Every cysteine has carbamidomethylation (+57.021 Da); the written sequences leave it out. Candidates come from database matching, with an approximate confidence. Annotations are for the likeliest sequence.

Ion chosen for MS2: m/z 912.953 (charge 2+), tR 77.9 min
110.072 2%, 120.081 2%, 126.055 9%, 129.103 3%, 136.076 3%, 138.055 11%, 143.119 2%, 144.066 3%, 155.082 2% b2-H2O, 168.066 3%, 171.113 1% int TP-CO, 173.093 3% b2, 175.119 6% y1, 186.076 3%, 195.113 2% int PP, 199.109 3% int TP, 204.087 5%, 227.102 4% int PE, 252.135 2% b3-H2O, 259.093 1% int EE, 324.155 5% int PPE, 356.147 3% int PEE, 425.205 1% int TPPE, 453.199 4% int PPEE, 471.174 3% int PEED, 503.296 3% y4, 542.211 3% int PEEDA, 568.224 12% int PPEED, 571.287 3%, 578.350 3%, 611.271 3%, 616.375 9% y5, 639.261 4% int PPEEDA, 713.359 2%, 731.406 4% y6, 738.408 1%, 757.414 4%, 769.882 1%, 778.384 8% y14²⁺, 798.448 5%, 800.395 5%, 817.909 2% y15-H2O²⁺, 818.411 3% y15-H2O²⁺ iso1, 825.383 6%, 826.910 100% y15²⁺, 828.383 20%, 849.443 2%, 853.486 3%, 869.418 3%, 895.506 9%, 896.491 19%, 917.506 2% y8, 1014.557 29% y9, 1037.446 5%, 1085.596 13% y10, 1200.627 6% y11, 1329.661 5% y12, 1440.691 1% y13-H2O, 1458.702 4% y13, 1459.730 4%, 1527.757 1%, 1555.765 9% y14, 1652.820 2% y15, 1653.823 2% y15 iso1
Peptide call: ATPPEEDAPSVDITNIR (99%)
PTMs: none
Elemental formula: C77H125N21O30
Bond coverage: 12 of 16
Protein match: Transketolase (TKT, Q6B855)
Residues: 286-302
Protein's organism: Bos taurus
Neutral mass: 1823.891 Da
Cleavage: one end was not made by the enzyme
Order not fixed by the main ion series: A1-T2, S10-V11, T14-I16

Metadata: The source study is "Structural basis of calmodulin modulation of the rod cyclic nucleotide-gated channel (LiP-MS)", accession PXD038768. The sample material stems from Bos taurus. Limited proteolysis coupled to mass spectrometry (LiP-MS) was used to map structural changes in the rod cyclic nucleotide-gated channel when it binds calmodulin, directly in native bovine rod outer segment membranes. Membrane suspensions were incubated with increasing amounts of calmodulin (0-3 ug) and briefly digested with proteinase K (LiP), or mock-treated with water as trypsin-only controls, in quadruplicates. The digestion used trypsin. The instrument was Orbitrap Exploris 480, and the fragmentation method was HCD.